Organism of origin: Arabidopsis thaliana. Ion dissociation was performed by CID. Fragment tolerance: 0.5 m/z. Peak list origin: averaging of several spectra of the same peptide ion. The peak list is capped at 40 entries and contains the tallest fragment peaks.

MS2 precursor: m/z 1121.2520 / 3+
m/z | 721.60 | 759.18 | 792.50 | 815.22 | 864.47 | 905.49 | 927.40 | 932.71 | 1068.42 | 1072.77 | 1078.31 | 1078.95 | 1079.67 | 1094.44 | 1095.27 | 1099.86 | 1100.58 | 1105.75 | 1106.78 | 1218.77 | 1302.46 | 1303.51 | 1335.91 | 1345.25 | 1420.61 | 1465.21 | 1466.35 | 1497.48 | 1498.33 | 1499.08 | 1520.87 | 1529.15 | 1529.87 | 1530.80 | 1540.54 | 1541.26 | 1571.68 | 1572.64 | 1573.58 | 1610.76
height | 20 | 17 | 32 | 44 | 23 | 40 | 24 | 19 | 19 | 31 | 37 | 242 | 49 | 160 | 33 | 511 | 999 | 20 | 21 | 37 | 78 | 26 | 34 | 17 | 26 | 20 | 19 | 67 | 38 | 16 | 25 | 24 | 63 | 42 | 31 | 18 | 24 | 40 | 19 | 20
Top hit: (+304.21)-M(+15.99)C(+57.02)M(+15.99)PAPTVEQFVEAVTETVLANK(+304.21)R - 0.90
Chemical formula: C131[13C]14H241N37[15N]2O45S3
Protein: Branched-chain-amino-acid aminotransferase 3, chloroplastic (BCAT3, Q9M401)
Assignments: 792.50 is y4 | 864.47 is b12^2+ | 905.49 is y5 | 927.40 is b5 | 1105.75 is y7 | 1302.46 is y21^2+ | 1335.91 is y9 | 1610.76 is b11-H2O